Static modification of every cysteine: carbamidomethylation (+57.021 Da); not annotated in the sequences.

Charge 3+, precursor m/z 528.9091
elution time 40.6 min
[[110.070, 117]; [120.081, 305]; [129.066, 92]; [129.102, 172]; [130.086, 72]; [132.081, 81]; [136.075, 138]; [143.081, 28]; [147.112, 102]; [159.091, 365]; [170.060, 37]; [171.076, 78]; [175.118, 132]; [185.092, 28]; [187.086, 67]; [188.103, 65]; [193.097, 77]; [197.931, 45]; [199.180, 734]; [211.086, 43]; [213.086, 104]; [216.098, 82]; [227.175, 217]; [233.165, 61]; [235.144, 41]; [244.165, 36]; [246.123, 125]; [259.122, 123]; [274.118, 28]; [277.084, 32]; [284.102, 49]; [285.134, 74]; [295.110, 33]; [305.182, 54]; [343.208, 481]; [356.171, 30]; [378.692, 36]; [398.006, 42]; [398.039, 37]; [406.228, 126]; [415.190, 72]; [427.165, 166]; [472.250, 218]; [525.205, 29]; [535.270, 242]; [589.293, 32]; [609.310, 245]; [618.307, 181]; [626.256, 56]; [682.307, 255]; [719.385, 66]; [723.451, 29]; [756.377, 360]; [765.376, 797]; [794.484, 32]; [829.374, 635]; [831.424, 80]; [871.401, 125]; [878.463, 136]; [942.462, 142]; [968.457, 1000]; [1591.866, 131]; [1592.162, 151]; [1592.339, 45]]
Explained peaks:
110.070,immonium H
120.081,immonium F
129.066,b2
159.091,immonium W
175.118,y1
188.103,a3
216.098,b3
343.208,y3
378.692,y6(2+)
472.250,y4
609.310,y5
626.256,PDFHE internal
756.377,y6
871.401,y7
968.457,y8
Leading candidate: AGSWNTPDFHEPAR (prob. 0.99)
Theoretical neutral mass: 1583.7117 Da; Precursor mass error: -3.9 ppm; Explained intensity: 38%; Backbone bonds with an ion: 9 of 13; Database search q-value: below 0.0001; From protein: Eukaryotic translation initiation factor 2c,putative (A0A5K4EIZ2); Location: 514-527; Protein's organism: Schistosoma mansoni; Order not fixed by the main ion series: A1-G2, W4-T6, P12-A13
Likely co-fragmented peptide: LLFM(+15.99)ETSAK/2 at m/z 528.27, with y1 147.112, b2 227.175, y3 305.182, y4 406.228, y5 535.270, y6 682.307, y7 829.374, y8 942.462

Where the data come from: The sample is from Schistosoma mansoni. The sample: material: esophageal fragment of adult worm; time: adult, 45 days after mouse infection. The digest was prepared with trypsin. Tandem mass spectra were obtained on Q Exactive HF.